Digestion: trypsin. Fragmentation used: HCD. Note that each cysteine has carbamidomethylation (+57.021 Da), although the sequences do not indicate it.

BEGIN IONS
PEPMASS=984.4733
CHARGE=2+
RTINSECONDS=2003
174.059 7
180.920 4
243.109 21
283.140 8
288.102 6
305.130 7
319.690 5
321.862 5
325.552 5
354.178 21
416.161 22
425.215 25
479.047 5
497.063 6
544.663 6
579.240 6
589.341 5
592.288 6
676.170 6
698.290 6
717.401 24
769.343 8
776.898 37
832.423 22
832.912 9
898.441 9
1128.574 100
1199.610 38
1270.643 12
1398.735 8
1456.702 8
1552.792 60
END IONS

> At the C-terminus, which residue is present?
Residue: lysine (K).

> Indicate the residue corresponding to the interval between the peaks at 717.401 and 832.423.
Spacing 115.022 -> aspartate (D), residue mass 115.027.

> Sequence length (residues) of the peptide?
Number of residues: 21.

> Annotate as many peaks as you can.
174.06 b1, 243.11 internal-NQ, 283.14 internal-QPG, 288.10 b2, 354.18 internal-PGGAA, 416.16 b3, 425.22 internal-PGGAAA, 589.34 y6, 698.29 b7, 717.40 y8, 769.34 b8, 776.90 y18++, 832.42 y9, 1128.57 y12, 1199.61 y13, 1270.64 y14, 1398.74 y16, 1552.79 y18

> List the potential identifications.
(ac)-MNQPGGAAAPQADGASAAGRK (prob. 99%)

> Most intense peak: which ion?
Peak at m/z 1128.574, assigned y12: the last 12 residues (PQADGASAAGRK), charge 1+.

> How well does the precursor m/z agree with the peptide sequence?
theoretical_mz=984.4712; error=+2.1 ppm.

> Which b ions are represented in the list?
b1, b2, b3, b7 and b8.

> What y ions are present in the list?
y6, y8, y9, y12, y13, y14, y16 and y18.